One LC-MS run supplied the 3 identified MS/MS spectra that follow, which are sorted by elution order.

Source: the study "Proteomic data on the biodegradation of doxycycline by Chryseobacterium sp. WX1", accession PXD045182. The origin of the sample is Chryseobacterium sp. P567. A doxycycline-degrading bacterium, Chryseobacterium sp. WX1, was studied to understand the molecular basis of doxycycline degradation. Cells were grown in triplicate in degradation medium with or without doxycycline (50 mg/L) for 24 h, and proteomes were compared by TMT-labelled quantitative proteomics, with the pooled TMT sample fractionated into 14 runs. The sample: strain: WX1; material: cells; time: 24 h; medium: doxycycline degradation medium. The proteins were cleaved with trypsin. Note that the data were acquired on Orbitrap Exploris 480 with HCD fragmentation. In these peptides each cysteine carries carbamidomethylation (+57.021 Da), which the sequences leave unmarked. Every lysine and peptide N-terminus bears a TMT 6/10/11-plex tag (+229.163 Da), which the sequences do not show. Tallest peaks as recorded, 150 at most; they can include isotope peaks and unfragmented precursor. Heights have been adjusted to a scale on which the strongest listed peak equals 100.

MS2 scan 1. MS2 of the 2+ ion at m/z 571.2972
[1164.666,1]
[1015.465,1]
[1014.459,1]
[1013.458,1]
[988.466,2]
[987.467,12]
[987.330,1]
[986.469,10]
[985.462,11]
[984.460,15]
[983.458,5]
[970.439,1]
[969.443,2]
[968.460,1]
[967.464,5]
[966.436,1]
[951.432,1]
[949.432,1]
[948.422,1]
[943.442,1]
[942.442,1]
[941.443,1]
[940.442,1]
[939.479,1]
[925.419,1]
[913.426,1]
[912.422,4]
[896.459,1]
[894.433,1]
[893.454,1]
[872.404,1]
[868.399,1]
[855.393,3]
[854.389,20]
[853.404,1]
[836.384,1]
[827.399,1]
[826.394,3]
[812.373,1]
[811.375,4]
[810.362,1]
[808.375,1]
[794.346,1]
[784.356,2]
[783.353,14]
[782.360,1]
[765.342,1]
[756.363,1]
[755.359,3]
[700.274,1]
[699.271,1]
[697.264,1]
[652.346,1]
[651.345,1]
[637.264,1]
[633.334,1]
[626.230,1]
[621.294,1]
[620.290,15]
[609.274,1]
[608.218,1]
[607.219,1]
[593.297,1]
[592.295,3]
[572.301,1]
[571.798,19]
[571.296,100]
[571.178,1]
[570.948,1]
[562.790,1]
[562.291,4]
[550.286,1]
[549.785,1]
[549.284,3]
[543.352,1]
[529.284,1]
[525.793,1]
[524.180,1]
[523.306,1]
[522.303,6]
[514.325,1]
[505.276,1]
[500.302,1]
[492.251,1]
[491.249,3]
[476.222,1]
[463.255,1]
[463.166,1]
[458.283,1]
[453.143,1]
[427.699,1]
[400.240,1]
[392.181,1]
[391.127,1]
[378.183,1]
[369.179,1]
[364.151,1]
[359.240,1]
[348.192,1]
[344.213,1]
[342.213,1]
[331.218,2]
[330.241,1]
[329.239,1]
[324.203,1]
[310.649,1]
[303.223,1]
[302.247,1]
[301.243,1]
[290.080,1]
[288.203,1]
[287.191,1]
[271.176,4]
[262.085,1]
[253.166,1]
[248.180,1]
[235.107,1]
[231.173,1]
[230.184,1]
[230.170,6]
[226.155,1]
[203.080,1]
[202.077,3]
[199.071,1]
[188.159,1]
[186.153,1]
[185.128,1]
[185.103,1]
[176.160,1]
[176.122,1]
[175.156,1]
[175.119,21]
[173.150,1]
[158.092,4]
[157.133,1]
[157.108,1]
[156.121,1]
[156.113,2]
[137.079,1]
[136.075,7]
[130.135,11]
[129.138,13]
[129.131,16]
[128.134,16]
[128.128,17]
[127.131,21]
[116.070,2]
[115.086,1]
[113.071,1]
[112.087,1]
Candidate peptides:
1) TCEYALR, probability 99%
Modifications: only the fixed ones
Peak labels: 112.087 = R-NH3 immonium | 127.131 = reporter | 128.128 = reporter | 128.134 = reporter | 129.131 = reporter | 129.138 = reporter | 130.135 = reporter | 136.075 = Y immonium | 137.079 = Y immonium M+1 | 157.108 = y1-H2O | 157.133 = int(AL-CO) | 158.092 = y1-NH3 | 175.119 = y1 | 176.122 = y1 M+1 | 185.128 = int(AL) | 230.170 = whole tag | 231.173 = whole tag M+1 | 235.107 = int(YA) | 262.085 = int(CE-CO) | 271.176 = y2-NH3 | 288.203 = y2 | 290.080 = int(CE) | 303.223 = a1 | 331.218 = b1 | 342.213 = y3-NH3 | 348.192 = int(YAL) | 359.240 = y3 | 364.151 = int(EYA) | 453.143 = int(CEY) | 463.255 = a2 | 491.249 = b2 | 492.251 = b2 M+1 | 505.276 = y4-NH3 | 522.303 = y4 | 523.306 = y4 M+1 | 524.180 = int(CEYA) | 562.291 = prec-H2O++ | 562.790 = prec-H2O++ M+1 | 571.296 = prec++ | 571.798 = prec++ M+1 | 572.301 = prec++ M+2 | 592.295 = a3 | 593.297 = a3 M+1 | 620.290 = b3 | 621.294 = b3 M+1 | 633.334 = y5-H2O | 651.345 = y5 | 652.346 = y5 M+1 | 755.359 = a4 | 756.363 = a4 M+1 | 765.342 = b4-H2O | 783.353 = b4 | 784.356 = b4 M+1 | 794.346 = y6-NH3 | 811.375 = y6 | 812.373 = y6 M+1 | 826.394 = a5 | 827.399 = a5 M+1 | 836.384 = b5-H2O | 854.389 = b5 | 855.393 = b5 M+1

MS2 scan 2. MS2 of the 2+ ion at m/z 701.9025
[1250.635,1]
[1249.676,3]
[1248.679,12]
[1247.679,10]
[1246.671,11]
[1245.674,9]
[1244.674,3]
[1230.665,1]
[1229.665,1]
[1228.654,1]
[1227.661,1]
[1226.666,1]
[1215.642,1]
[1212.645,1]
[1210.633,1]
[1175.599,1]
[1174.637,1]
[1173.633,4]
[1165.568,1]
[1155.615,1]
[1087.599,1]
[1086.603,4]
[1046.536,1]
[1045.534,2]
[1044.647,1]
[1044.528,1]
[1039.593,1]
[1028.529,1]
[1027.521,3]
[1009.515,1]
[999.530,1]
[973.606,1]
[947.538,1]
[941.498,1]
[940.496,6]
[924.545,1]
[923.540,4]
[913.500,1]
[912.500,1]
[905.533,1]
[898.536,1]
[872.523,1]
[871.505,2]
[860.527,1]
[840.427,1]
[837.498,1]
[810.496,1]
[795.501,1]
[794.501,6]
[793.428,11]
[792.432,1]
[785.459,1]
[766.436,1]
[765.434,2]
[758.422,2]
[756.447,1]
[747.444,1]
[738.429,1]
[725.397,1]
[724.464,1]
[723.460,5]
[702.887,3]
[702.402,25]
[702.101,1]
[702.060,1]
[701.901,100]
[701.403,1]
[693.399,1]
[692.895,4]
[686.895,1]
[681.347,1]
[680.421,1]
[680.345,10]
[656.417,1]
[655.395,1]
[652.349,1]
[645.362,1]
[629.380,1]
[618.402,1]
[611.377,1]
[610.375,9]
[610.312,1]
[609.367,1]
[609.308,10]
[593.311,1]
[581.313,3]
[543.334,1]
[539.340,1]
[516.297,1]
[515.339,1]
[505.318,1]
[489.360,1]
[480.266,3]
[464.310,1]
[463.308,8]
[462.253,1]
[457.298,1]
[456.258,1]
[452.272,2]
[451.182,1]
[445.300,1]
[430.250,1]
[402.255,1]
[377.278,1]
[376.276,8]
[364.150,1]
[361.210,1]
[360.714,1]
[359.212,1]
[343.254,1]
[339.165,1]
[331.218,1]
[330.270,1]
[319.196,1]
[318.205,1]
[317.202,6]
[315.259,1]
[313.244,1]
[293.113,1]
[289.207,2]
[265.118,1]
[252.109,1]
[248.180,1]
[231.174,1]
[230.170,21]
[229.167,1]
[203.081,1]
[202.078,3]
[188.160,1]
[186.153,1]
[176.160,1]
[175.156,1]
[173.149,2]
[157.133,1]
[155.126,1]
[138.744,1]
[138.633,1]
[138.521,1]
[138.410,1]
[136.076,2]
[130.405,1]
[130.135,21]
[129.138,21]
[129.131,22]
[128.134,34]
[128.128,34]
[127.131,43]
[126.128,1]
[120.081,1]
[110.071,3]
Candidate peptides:
1) SYEALFSK, probability 99%
Modifications: only the fixed ones
Peak labels: 120.081 = F immonium | 126.128 = reporter | 127.131 = reporter | 128.128 = reporter | 128.134 = reporter | 129.131 = reporter | 129.138 = reporter | 130.135 = reporter | 136.076 = Y immonium | 230.170 = whole tag | 231.174 = whole tag M+1 | 265.118 = int(YE-CO) | 289.207 = a1 | 293.113 = int(YE) | 317.202 = b1 | 318.205 = b1 M+1 | 364.150 = int(YEA) | 376.276 = y1 | 377.278 = y1 M+1 | 445.300 = y2-H2O | 452.272 = a2 | 462.253 = b2-H2O | 463.308 = y2 | 464.310 = y2 M+1 | 480.266 = b2 | 581.313 = a3 | 609.308 = b3 | 610.312 = b3 M+1 | 610.375 = y3 | 611.377 = y3 M+1 | 652.349 = a4 | 680.345 = b4 | 681.347 = b4 M+1 | 692.895 = prec-H2O++ | 693.399 = prec-H2O++ M+1 | 701.901 = prec++ | 702.402 = prec++ M+1 | 723.460 = y4 | 724.464 = y4 M+1 | 765.434 = a5 | 766.436 = a5 M+1 | 793.428 = b5 | 794.501 = y5 | 795.501 = y5 M+1 | 905.533 = y6-H2O | 912.500 = a6 | 913.500 = a6 M+1 | 923.540 = y6 | 924.545 = y6 M+1 | 940.496 = b6 | 941.498 = b6 M+1 | 999.530 = a7 | 1009.515 = b7-H2O | 1027.521 = b7 | 1028.529 = b7 M+1 | 1086.603 = y7 | 1087.599 = y7 M+1

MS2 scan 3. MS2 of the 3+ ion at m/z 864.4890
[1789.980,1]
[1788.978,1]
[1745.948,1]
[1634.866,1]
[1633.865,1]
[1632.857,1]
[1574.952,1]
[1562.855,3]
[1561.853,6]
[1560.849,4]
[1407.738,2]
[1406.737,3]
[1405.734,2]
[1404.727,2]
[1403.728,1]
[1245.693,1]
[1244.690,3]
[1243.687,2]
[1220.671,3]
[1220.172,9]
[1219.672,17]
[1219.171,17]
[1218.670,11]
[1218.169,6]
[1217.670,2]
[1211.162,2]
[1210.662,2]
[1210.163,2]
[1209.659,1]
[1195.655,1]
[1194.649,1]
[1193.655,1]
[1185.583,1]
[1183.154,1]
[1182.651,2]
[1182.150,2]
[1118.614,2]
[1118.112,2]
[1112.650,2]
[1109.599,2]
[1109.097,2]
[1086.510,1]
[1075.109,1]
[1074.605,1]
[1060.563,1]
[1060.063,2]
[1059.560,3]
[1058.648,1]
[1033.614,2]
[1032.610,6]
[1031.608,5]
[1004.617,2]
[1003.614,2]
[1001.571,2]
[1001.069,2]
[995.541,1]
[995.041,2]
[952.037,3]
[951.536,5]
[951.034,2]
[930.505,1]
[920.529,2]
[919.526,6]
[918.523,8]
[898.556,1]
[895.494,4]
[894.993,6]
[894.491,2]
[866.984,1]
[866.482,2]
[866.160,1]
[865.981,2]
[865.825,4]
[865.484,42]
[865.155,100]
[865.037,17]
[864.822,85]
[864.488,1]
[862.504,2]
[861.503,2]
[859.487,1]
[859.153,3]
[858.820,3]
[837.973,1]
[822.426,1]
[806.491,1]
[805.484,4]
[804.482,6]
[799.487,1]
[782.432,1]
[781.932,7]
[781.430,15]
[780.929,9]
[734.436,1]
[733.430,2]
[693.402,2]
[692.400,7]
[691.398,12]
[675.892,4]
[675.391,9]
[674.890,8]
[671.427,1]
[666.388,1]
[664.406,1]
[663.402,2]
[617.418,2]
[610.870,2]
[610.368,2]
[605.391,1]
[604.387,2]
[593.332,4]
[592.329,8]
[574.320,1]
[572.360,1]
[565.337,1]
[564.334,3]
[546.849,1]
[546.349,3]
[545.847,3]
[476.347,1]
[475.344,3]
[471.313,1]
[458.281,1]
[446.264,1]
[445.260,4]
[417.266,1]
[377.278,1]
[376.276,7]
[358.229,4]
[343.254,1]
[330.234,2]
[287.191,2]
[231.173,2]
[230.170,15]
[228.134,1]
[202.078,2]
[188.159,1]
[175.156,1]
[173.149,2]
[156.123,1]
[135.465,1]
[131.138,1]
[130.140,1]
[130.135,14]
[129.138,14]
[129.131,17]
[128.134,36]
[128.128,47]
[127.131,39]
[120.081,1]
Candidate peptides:
1) GASFVIGGIPDEEKEEVK, probability 99%
Modifications: only the fixed ones
Peak labels: 120.081 = F immonium | 127.131 = reporter | 128.128 = reporter | 128.134 = reporter | 129.131 = reporter | 129.138 = reporter | 130.135 = reporter | 130.140 = reporter | 131.138 = reporter | 228.134 = int(IGG) | 230.170 = whole tag | 231.173 = whole tag M+1 | 287.191 = b1 | 330.234 = a2 | 358.229 = b2 | 376.276 = y1 | 377.278 = y1 M+1 | 417.266 = a3 | 445.260 = b3 | 446.264 = b3 M+1 | 475.344 = y2 | 476.347 = y2 M+1 | 545.847 = y5++ | 546.349 = y5++ M+1 | 546.849 = y5++ M+2 | 564.334 = a4 | 565.337 = a4 M+1 | 574.320 = b4-H2O | 592.329 = b4 | 593.332 = b4 M+1 | 604.387 = y3 | 605.391 = y3 M+1 | 610.368 = y6++ | 610.870 = y6++ M+1 | 663.402 = a5 | 664.406 = a5 M+1 | 674.890 = y7++ | 675.391 = y7++ M+1 | 675.892 = y7++ M+2 | 691.398 = b5 | 692.400 = b5 M+1 | 693.402 = b5 M+2 | 733.430 = y4 | 734.436 = y4 M+1 | 780.929 = y9++ | 781.430 = y9++ M+1 | 781.932 = y9++ M+2 | 782.432 = y9++ M+3 | 804.482 = b6 | 805.484 = b6 M+1 | 806.491 = b6 M+2 | 858.820 = prec-NH3+++ | 859.153 = prec-NH3+++ M+1 | 859.487 = prec-NH3+++ M+2 | 861.503 = b7 | 862.504 = b7 M+1 | 864.488 = prec+++ | 894.491 = y12++ | 918.523 = b8 | 919.526 = b8 M+1 | 920.529 = b8 M+2 | 951.034 = y13++ | 1003.614 = a9 | 1004.617 = a9 M+1 | 1031.608 = b9 | 1032.610 = b9 M+1 | 1033.614 = b9 M+2 | 1109.097 = y16-NH3++ | 1109.599 = y16-NH3++ M+1 | 1243.687 = b11 | 1244.690 = b11 M+1 | 1245.693 = b11 M+2 | 1560.849 = y9 | 1561.853 = y9 M+1 | 1562.855 = y9 M+2